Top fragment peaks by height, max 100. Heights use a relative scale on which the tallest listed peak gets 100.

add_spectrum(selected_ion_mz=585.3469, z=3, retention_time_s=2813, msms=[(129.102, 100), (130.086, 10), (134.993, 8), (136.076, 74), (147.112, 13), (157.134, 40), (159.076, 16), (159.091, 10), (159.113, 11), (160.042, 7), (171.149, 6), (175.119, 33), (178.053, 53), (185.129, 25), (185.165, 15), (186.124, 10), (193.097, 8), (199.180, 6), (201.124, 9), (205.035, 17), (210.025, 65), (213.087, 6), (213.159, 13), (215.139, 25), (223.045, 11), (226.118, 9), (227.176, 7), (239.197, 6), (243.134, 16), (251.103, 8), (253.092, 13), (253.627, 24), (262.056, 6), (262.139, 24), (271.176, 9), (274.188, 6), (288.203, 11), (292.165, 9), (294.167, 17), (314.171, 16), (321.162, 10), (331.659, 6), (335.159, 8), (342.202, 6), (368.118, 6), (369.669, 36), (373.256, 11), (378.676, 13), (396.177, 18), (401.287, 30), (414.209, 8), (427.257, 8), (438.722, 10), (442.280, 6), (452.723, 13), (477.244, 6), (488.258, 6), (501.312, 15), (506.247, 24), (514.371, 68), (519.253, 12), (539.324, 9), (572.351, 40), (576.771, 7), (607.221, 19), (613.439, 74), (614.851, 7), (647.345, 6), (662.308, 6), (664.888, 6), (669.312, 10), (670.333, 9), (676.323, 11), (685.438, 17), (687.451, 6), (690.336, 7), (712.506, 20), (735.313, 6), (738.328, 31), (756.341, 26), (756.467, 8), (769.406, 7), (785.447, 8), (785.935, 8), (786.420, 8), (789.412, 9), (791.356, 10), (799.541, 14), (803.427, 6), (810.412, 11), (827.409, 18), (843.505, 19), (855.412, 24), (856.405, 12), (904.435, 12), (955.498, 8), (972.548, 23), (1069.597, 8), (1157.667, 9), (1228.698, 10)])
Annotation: y1 at 175.119, y2 at 274.188, y3 at 373.256, y4 at 501.312, y5 at 572.351, y6 at 685.438, y7 at 756.467, y8 at 843.505, y9 at 972.548, y11 at 1157.667, y12 at 1228.698, y12++ at 614.851, y15++ at 785.447, b2 at 185.129, b3 at 314.171, b4 at 427.257, b11 at 1069.597, a2 at 157.134
Match: AIELVAGKESAIAQVVR (99%)
Calculated mass: 1753.0098 Da
Precursor mass error: +5.2 ppm
Bond coverage: 14 of 16
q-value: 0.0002
Order not fixed by the main ion series: A1-I2, G7-K8

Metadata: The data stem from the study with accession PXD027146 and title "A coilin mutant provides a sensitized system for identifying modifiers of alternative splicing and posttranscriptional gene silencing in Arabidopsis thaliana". Source species: Arabidopsis thaliana. Digest: trypsin. Note that the data were acquired on Q Exactive with HCD fragmentation.